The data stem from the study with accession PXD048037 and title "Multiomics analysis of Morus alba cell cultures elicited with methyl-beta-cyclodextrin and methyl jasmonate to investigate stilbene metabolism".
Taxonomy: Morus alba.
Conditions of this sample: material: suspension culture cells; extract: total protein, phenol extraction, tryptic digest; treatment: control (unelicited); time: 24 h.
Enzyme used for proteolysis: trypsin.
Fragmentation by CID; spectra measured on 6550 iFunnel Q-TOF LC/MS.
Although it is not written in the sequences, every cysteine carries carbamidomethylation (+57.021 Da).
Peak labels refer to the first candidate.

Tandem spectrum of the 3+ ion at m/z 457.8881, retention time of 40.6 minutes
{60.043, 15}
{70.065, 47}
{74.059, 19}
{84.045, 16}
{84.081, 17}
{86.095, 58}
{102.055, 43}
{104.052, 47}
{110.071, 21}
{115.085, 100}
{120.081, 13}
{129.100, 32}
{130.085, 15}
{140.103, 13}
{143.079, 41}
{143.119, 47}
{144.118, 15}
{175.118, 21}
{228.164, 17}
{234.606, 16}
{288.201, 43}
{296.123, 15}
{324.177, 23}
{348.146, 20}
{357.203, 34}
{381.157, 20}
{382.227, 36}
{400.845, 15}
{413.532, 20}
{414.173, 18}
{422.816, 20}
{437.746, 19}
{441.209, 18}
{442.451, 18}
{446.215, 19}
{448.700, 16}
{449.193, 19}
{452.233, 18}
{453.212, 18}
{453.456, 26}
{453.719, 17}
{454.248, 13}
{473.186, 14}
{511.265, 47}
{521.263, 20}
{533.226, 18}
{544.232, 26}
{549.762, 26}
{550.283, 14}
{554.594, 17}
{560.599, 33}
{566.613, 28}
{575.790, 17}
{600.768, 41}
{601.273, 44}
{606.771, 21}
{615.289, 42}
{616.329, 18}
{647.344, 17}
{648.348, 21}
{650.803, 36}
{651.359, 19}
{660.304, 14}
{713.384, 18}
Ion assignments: 70.07 -> P immonium, 84.05 -> E-H2O immonium, 86.10 -> L/I immonium, 102.06 -> E immonium, 104.05 -> M immonium, 110.07 -> H immonium, 115.09 -> a2+, 120.08 -> F immonium, 143.08 -> b2+, 175.12 -> y1+, 234.61 -> b5++, 288.20 -> y2+, 324.18 -> y5++, 521.26 -> y8++, 549.76 -> y9++, 550.28 -> y4+, 606.77 -> y10-NH3++, 615.29 -> y10++, 647.34 -> y5+, 650.80 -> y11++
Best match: AAMGHQEPFDLR
Chance of being right: 0.99
PTMs: none
Molecular formula: C59H90N18O18S
Monoisotopic mass: 1370.6401 Da
Intensity explained: 41%
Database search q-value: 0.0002
Precursor neutral mass: 1370.642 Da